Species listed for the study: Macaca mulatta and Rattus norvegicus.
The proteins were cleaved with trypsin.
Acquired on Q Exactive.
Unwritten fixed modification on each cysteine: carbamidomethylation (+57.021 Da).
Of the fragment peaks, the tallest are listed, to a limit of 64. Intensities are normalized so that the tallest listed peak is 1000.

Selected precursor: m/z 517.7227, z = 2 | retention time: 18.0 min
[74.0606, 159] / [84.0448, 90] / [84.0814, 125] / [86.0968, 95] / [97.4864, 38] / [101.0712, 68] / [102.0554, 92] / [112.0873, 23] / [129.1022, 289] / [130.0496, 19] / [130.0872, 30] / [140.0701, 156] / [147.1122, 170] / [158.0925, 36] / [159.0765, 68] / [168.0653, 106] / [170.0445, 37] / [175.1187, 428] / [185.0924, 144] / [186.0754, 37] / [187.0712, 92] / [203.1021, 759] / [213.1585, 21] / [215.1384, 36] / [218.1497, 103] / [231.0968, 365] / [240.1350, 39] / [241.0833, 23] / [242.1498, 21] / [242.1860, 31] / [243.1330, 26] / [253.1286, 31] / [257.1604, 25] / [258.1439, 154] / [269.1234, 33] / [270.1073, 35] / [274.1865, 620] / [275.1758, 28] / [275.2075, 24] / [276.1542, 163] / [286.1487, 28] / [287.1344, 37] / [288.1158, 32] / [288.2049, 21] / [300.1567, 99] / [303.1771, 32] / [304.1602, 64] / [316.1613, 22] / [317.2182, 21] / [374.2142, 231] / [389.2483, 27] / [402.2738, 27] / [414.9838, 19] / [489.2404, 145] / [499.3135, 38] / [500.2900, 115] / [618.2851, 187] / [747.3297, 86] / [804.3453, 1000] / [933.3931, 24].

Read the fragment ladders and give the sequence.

The precursor is at m/z 517.7227, its charge is 2+, and its neutral mass is 1033.431 Da.

y-ion series, C-terminus onward, starting at 19.018 (water plus a proton):
y1 175.1187: +156.1009 = R
y2 303.1771: +128.0584 = Q
y3 374.2142: +71.0371 = A
y4 489.2404: +115.0262 = D
y5 618.2851: +129.0447 = E
y6 747.3297: +129.0446 = E
y7 804.3453: +57.0156 = G
y8 933.3931: +129.0478 = E
The last y ion falls 101.05 short of MH+, which corresponds to T

b-ion ladder, read starting at the N-terminus, from a single proton (1.007):
b2 231.0968: +230.0895 = a gap that could be E + T, or M + V
b3 288.1158: +57.0190 = G

Peptide: TEGEEDAQR | calculated mass: 1033.431 Da.

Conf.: near certain
Matched peaks: 74.06 a1 | 84.04 imm(E-H2O) | 101.07 imm(Q) | 102.06 imm(E) | 112.09 imm(R-NH3) | 158.09 y1-NH3 | 159.08 int EG-CO | 175.12 y1 | 187.07 int EG | 203.10 a2 | 231.10 b2 | 270.11 b3-H2O | 286.15 y2-NH3 | 288.12 b3 | 303.18 y2 | 374.21 y3 | 489.24 y4 | 618.29 y5 | 747.33 y6 | 804.35 y7 | 933.39 y8